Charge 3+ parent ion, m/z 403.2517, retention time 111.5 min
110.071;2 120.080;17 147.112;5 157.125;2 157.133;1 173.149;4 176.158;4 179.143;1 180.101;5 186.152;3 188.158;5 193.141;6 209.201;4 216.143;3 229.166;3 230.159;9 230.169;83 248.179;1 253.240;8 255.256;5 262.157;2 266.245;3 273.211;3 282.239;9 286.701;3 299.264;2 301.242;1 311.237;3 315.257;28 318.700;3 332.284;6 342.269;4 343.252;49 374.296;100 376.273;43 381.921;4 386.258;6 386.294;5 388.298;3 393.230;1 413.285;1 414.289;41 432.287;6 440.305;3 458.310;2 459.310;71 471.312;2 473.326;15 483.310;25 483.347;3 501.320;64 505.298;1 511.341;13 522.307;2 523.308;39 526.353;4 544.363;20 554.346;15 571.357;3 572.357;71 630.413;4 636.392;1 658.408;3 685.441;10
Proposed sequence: [+229.1629]-IASAIM[+15.9949]K[+229.1629] - almost certain
Modified residues: a TMT 6/10/11-plex tag on the N-terminus, oxidation on M6 and a TMT 6/10/11-plex tag on K7
Formula: C48[13C]8H100N10[15N]2O14S
Backbone bonds with an ion: 6 of 6
Measured neutral mass: 1206.733 Da
Order not fixed by the main ion series: none
Peak assignments: 230.16 (y2-CH4SO^2), 230.17 (cleaved tag), 262.16 (y2^2), 286.70 (y3-CH4SO^2), 315.26 (a1), 318.70 (y3^2), 343.25 (b1), 376.27 (y1), 381.92 (prec-CH4SO^3), 386.29 (a2), 414.29 (b2), 459.31 (y2-CH4SO), 473.33 (a3), 483.31 (b3-H2O), 501.32 (b3), 505.30 (y2-H2O), 523.31 (y2), 544.36 (a4), 554.35 (b4-H2O), 572.36 (b4), 636.39 (y3), 685.44 (b5)

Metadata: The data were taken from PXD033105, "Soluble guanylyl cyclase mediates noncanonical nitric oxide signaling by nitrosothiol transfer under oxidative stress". Species in the dataset: Mus musculus and Rattus norvegicus. Digest: trypsin. For these measurements the instrument was Q Exactive HF.